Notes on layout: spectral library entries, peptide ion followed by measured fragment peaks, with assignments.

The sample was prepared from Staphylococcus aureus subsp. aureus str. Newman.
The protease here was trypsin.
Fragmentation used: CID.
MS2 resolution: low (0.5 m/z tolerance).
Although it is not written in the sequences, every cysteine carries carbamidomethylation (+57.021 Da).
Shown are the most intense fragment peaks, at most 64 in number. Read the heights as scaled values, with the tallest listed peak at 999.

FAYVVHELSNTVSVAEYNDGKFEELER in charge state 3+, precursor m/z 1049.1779
382.09  48 b3+
417.29  75 y3+
504.41  81 y8++
580.35  47 b5+
622.54  60
666.69  60
675.41  56 y5+
700.51  65
701.36  66
717.35  47 b6+
765.56  73
800.78  91
822.42  179 y6+
823.52  54 y6+ M+1
846.44  157 b7+
847.54  56 b7+ M+1
856.50  338 y22+++
889.66  192
893.62  106 y15++
922.25  159 y24+++
923.06  52
943.66  47
959.65  138 b8+
960.57  112
976.97  138
993.81  82 y17++
1000.70  51
1007.64  236 y8+
1008.74  163 y8+ M+1
1031.96  65
1037.94  68
1094.37  439 y19++
1095.19  127
1123.61  50
1142.49  78
1150.91  425 y20++
1151.77  128
1206.88  218
1215.48  577 y21++
1216.23  207
1236.57  120 y10+
1237.58  71 y10+ M+1
1275.16  125
1276.01  106
1284.02  999 y22++
1284.70  367
1285.32  132
1295.68  63
1296.66  70
1324.94  116
1333.55  403 y23++
1334.46  218
1342.61  49 b12-H2O+
1360.53  54
1361.87  51
1383.87  71
1400.63  81
1448.83  59
1528.95  81
1529.89  100
1599.77  75 y13+
1600.78  81 b15-NH3+
1601.86  47 b15-NH3+ M+1
1785.96  52 y15+
Est. probability: 0.99